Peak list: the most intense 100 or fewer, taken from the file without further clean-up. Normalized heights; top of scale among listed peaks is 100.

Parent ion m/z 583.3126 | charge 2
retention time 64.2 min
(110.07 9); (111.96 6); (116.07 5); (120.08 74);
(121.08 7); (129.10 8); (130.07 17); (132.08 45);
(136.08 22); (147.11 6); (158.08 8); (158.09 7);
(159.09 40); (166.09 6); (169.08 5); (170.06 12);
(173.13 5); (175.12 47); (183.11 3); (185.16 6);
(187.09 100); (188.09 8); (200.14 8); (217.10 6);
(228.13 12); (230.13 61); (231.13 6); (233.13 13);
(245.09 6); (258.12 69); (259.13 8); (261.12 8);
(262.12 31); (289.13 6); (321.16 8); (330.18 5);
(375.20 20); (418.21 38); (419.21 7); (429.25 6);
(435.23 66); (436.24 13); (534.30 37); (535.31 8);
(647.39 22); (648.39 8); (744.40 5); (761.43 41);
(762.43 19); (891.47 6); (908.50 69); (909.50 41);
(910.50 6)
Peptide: AWFNLVPYR
Est. probability: 99%
Modified residues: none | Elemental formula: C58H80N14O12 | Calculated mass: 1164.6080 Da | Matched intensity: 74% | Protein: Light-independent protochlorophyllide reductase subunit B (chlB, Q8GJN0) | Order taken from the database: A1-W2, P7-Y8
Matched peaks: 120.08 Imm-F, 258.12 b2, 908.50 y7, 435.23 y3, 230.13 a2, 175.12 y1, 909.50 y7 M+1, 761.43 y6, 159.09 Imm-W, 418.21 y3-17, 534.30 y4, 262.12 internal FN, 136.08 Imm-Y, 647.39 y5, 375.20 internal FNL, 762.43 y6 M+1, 233.13 internal PY-28, 436.24 y3 M+1, 228.13 internal NL, 648.39 y5 M+1, 200.14 internal NL-28, 259.13 b2 M+1, 261.12 internal PY, 321.16 y2-17, 535.31 y4 M+1, 158.09 y1-17, 419.21 y3-17 M+1, 121.08 Imm-F M+1, 910.50 y7 M+2, 231.13 a2 M+1, 891.47 y7-17

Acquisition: Sample from Synechococcus elongatus PCC 7942 = FACHB-805. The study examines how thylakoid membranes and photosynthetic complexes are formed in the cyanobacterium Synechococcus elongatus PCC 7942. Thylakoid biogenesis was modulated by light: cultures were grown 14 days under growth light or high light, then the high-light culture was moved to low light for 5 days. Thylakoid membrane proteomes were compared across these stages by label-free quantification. Sample details: strain: PCC 7942; material: isolated thylakoid membranes; genotype: wild type; medium: BG11; treatment: growth light (40 µmol photons m-2 s-1); time: 14 days. Protease used: trypsin. Spectra were acquired on Q Exactive.